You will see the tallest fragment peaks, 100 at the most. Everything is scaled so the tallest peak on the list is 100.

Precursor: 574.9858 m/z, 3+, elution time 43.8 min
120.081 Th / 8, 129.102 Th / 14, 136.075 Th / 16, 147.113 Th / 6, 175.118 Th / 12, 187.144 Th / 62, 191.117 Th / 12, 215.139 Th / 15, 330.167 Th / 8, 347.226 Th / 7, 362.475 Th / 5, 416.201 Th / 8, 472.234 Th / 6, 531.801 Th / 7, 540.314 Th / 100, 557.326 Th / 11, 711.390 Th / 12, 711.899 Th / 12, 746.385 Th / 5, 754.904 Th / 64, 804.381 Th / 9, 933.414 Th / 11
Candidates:
#1 TLSGGIDPAAFHRPKR	90%
Precursor mass error: +1.8 ppm | Cleavages seen: 4 of 15 | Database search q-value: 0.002 | Protein: Transcription termination factor Rho (rho, A0ABM5M231) | Observed mass: 1721.936 Da
Ions assigned: 175.118 is y1; 540.314 is y9^2; 711.390 is y13^2; 754.904 is y14^2; 215.139 is b2; 531.801 is y9-NH3^2; 187.144 is a2; 120.081 is immonium F

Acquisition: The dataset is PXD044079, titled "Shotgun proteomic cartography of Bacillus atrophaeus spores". The sample originates from Bacillus atrophaeus ATCC 9372. Sample details: strain: ATCC 9372; material: spores; extract: SDS-PAGE single band, trypsin digest. Digested with trypsin. The instrument in this experiment was Q Exactive HF.